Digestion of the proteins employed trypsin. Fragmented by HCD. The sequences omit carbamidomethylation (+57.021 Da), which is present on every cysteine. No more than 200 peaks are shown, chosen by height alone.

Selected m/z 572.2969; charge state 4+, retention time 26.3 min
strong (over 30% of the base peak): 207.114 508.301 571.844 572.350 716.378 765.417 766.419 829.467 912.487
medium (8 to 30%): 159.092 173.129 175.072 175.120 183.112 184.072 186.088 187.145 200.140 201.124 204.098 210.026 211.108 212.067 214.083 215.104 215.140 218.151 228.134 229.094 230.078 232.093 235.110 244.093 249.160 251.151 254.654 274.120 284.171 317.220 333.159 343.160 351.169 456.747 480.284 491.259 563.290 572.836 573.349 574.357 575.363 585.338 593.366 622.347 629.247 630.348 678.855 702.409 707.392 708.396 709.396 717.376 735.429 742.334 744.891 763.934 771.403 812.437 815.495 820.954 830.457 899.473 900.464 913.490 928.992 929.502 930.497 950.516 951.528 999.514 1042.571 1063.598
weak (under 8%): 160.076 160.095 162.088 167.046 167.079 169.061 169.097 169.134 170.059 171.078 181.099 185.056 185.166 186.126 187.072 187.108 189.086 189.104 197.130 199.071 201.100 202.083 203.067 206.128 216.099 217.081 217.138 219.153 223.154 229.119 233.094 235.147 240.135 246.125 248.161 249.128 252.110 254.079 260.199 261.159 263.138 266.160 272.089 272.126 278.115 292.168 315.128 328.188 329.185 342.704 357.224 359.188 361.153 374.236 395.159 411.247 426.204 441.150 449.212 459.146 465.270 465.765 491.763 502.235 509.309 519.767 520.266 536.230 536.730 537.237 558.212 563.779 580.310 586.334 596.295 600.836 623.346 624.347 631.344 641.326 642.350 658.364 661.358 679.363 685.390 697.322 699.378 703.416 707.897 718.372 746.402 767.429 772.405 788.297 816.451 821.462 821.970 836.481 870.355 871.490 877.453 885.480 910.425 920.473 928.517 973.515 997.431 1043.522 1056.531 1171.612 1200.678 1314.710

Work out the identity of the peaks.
[(175.120, "y1"), (200.140, "a2"), (206.128, "y3++"), (211.108, "b2-NH3"), (228.134, "b2"), (254.654, "y4++"), (329.185, "INT internal"), (343.160, "b3"), (411.247, "y3"), (508.301, "y4"), (509.309, "y4 isotope"), (600.836, "y10++"), (622.347, "y5"), (623.346, "y5 isotope"), (624.347, "y5 2nd isotope"), (629.247, "b6-NH3"), (707.392, "y12++"), (707.897, "y12++ isotope"), (735.429, "y6"), (763.934, "y13++"), (812.437, "y14-NH3++"), (820.954, "y14++"), (821.462, "y14++ isotope"), (821.970, "y14++ 2nd isotope"), (836.481, "y7"), (885.480, "y15++"), (920.473, "y16-NH3++"), (928.992, "y16++"), (950.516, "y8"), (1056.531, "b19++"), (1063.598, "y9"), (1200.678, "y10"), (1314.710, "y11")]

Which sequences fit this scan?
LNDSSENLVNHINTINPHVR (almost certain, 99%)